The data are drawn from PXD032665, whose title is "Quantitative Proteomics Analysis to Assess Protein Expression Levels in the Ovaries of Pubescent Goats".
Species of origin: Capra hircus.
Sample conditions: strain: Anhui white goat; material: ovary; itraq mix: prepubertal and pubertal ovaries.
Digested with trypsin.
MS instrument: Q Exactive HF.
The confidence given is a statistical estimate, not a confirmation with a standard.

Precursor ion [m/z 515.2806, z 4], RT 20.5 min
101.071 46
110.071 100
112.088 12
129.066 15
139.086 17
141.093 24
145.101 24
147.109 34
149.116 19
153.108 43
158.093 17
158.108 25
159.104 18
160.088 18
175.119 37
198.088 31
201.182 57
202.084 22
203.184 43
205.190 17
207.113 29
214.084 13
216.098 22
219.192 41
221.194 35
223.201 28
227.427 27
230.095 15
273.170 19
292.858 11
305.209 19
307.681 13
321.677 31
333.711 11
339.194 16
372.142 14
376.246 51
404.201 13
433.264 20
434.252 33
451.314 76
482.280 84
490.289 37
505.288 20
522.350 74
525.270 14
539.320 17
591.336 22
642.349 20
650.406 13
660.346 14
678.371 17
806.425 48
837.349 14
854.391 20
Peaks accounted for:
451.314 y1 +K[+304.2054]
522.350 y2 +A
650.406 y3 +Q
376.246 b1 +[+304.2054]-A
433.264 b2 +G
490.289 b3 +G
591.336 b4 +T
678.371 b5 +S
806.425 b6 +Q
660.346 b5-H2O
216.098 internal GGT
101.071 immonium Q
305.209 whole tag
Best match: [+304.2054]-AGGTSQVNSSGGTQAK[+304.2054] - confident, 99%
Calculated monoisotopic mass: 2057.0963 Da; Intensity explained: 29%; Protein match: Replication protein A subunit (RPA1, A0A452G6Q8)